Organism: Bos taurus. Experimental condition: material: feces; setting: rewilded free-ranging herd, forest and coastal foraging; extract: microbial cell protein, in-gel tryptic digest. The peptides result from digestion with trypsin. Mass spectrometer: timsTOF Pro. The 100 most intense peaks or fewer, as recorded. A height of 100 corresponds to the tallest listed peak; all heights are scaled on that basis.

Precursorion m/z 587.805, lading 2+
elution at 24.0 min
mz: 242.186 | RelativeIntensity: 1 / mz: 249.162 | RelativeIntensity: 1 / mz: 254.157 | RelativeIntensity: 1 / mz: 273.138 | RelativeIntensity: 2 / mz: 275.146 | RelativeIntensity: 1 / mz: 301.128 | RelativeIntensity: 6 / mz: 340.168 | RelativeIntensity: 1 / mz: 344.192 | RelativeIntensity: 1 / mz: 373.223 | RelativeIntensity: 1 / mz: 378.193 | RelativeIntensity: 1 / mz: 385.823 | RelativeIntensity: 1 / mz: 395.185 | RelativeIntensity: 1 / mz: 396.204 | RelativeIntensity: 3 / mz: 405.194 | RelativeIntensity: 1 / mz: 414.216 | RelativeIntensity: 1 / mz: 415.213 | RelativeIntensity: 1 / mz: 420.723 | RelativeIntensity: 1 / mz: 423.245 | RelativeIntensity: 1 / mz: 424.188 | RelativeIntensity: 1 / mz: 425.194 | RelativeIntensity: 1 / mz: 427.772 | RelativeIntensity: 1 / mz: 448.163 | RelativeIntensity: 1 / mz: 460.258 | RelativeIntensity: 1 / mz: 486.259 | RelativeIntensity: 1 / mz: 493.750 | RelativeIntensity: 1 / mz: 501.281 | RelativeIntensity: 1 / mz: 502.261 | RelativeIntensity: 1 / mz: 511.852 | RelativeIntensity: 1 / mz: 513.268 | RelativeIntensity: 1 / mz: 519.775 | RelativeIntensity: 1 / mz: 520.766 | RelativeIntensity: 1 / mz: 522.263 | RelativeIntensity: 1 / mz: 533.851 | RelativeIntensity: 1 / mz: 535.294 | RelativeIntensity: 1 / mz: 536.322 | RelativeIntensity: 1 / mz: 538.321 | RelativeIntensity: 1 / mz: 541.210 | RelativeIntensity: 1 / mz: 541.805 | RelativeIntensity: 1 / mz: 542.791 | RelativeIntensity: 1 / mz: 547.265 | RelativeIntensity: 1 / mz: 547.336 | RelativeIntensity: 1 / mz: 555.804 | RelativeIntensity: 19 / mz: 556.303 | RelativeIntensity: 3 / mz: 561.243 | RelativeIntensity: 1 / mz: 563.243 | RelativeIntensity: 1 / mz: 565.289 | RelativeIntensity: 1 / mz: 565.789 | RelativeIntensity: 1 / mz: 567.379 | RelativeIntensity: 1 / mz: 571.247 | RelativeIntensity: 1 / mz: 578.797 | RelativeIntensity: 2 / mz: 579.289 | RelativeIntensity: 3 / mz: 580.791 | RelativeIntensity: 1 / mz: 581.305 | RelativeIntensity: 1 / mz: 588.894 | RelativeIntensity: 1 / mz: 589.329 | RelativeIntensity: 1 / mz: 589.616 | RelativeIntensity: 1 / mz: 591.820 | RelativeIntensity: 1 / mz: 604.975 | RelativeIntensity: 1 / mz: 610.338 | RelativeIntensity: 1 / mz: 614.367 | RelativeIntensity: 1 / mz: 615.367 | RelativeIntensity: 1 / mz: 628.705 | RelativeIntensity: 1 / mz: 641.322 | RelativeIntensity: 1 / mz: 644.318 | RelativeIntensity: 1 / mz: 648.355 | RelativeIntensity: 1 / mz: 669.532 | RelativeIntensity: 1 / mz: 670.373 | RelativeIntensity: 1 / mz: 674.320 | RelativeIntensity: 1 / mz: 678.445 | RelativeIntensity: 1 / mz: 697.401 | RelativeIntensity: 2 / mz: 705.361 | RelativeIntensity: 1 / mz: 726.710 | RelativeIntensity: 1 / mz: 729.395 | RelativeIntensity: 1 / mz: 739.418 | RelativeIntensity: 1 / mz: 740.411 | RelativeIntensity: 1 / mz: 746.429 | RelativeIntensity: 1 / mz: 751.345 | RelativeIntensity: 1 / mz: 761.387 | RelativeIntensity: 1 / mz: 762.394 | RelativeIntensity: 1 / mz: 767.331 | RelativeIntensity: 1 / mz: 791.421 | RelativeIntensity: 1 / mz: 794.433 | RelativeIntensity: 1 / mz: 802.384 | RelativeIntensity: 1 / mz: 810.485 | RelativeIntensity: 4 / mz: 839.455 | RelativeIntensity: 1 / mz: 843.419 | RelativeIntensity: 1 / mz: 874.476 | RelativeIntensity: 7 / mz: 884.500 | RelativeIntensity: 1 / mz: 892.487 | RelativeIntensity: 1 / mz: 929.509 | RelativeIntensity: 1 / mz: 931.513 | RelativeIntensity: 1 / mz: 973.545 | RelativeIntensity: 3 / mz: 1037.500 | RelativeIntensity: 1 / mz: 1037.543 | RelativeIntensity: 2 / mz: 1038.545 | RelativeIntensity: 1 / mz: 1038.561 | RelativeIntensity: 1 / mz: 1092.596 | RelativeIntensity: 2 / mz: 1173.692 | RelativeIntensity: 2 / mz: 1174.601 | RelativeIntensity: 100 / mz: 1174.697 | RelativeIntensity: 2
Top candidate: HYLM(+15.99)LQTPR [90%]
PTMs: oxidation on M4
Bond coverage: 6 of 8
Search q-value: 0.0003
Taxon: Bos taurus
Observed mass: 1173.595 Da
Annotation:
273.138 → a2+
301.128 → b2+
373.223 → y3+
396.204 → b3-H2O+
414.216 → b3+
501.281 → y4+
555.804 → p-CH4SO++
556.303 → p-CH4SO++ isotope
561.243 → b4+
578.797 → p-H2O++
579.289 → p-NH3++
610.338 → b5-CH4SO+
614.367 → y5+
615.367 → y5+ isotope
674.320 → b5+
697.401 → y6-CH4SO+
761.387 → y6+
802.384 → b6+
810.485 → y7-CH4SO+
874.476 → y7+
973.545 → y8-CH4SO+
1037.543 → y8+
1038.545 → y8+ isotope
1174.601 → p+